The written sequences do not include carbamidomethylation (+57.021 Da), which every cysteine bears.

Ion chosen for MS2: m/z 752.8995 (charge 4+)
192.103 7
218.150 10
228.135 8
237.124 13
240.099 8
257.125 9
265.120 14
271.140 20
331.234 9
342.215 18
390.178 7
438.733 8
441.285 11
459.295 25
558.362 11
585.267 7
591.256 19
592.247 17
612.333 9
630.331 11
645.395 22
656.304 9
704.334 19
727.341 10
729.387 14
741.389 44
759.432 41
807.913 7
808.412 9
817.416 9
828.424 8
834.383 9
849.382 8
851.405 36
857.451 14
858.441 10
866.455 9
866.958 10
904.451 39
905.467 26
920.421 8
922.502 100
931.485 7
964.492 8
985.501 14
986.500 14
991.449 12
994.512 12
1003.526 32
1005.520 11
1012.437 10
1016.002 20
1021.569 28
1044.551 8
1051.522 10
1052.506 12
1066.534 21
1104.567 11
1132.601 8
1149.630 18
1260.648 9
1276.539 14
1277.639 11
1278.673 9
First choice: VK[GG]VGNEYVTK[GG]GQTVQQVYNSVGALAK
Est. probability: 65%
Neutral mass: 3007.569 Da
Fragment assignments:
192.103 7 n/a
218.150 10 y2
228.135 8 int. VQ
237.124 13 n/a
240.099 8 n/a
257.125 9 int. QQ
265.120 14 n/a
271.140 20 int. VGN
331.234 9 y3
342.215 18 b2
390.178 7 n/a
438.733 8 n/a
441.285 11 b3
459.295 25 y5
558.362 11 y6
585.267 7 n/a
591.256 19 n/a
592.247 17 n/a
612.333 9 n/a
630.331 11 n/a
645.395 22 y7
656.304 9 n/a
704.334 19 n/a
727.341 10 n/a
729.387 14 n/a
741.389 44 b6
759.432 41 y8
807.913 7 b13-H2O 2+
808.412 9 b13-NH3 2+
817.416 9 n/a
828.424 8 n/a
834.383 9 n/a
849.382 8 n/a
851.405 36 n/a
857.451 14 b14-H2O 2+
858.441 10 n/a
866.455 9 b14 2+
866.958 10 b14 2+ 13C
904.451 39 b7
905.467 26 y9-NH3
920.421 8 n/a
922.502 100 y9
931.485 7 n/a
964.492 8 n/a
985.501 14 b8-H2O
986.500 14 b8-NH3
991.449 12 n/a
994.512 12 b16 2+
1003.526 32 b8
1005.520 11 n/a
1012.437 10 n/a
1016.002 20 n/a
1021.569 28 y10
1044.551 8 y19-NH3 2+
1051.522 10 n/a
1052.506 12 n/a
1066.534 21 n/a
1104.567 11 b9
1132.601 8 y11-NH3
1149.630 18 y11
1260.648 9 y12-NH3
1276.539 14 n/a
1277.639 11 n/a
1278.673 9 n/a

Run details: The origin of the sample is Mus musculus. The study asks whether the muscle-specific E3 ubiquitin ligase MuRF1 is required for muscle wasting caused by pancreatic cancer. Wild-type and MuRF1 knockout mice received orthotopic KPC pancreatic tumor cells or saline (sham), and tibialis anterior muscles were collected over tumor progression. This dataset covers the ubiquitinome, measured on pooled muscle samples per group. Conditions of this sample: material: tibialis anterior muscle (pooled); extract: diGly (K-ε-GG) ubiquitin remnant peptide enrichment. Digest: trypsin. The spectra come from Orbitrap Fusion Lumos, and fragmentation was by HCD.